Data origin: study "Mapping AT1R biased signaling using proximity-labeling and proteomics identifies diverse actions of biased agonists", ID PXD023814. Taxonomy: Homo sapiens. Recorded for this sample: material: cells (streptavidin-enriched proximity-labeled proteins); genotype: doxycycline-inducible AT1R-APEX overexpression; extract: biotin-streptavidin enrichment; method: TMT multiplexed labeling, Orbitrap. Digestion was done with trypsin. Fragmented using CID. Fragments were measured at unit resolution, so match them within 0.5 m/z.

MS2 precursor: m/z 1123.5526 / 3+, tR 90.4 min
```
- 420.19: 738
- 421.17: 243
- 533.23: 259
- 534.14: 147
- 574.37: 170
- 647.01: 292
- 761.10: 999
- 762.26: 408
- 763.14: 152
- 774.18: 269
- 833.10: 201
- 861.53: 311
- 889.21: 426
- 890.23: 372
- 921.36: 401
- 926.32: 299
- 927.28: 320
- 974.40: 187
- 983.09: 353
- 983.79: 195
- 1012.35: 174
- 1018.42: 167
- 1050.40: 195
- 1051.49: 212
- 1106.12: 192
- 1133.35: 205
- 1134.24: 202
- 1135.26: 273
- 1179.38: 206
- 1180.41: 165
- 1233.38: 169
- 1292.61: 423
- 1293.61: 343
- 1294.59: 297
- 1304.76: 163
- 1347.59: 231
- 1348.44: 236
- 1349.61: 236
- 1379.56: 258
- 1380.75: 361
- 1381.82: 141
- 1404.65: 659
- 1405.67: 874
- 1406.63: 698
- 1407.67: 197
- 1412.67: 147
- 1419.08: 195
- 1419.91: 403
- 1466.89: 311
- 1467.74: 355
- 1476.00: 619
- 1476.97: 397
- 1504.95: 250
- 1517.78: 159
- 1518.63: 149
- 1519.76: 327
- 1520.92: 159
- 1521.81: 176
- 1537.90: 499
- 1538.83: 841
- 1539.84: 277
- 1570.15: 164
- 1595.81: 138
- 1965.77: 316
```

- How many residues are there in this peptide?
  31 residues long.

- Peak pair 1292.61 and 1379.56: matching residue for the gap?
  The peaks are 86.95 apart, matching serine (S) with residue mass 87.03.

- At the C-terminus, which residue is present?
  Arginine [R].

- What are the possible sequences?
  [TMT6plex]-NTESLFEELSSAGSGLIGDVDEGADLLGMGR
Posterior probability: 99%

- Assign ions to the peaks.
  761.10  y7
420.19  y4
1404.65  y14
1537.90  b12
889.21  y9
1292.61  b9
762.26  y7 iso1
921.36  b6
1467.74  b11 iso1
983.09  b17++
1293.61  b9 iso1
1519.76  b12-H2O
1466.89  b11
926.32  b16++
647.01  b9++
774.18  b5
533.23  y5
1379.56  b10
421.17  y4 iso1
1348.44  y13 iso1
1347.59  y13
1179.38  b8
1133.35  y11
1050.40  b7
1419.08  b26++
574.37  b3
1018.42  y10
1180.41  b8 iso1
1304.76  b24++
1520.92  b12-H2O iso1
1517.78  y15
1518.63  y15 iso1

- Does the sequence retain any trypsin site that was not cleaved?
  None were missed.

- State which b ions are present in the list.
  b3, b5, b6, b7, b8, b9, b10, b11, b12, b16, b17, b24 and b26.

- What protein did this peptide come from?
  C-Jun-amino-terminal kinase-interacting protein 4 (SPAG9, O60271), residues 378 to 408.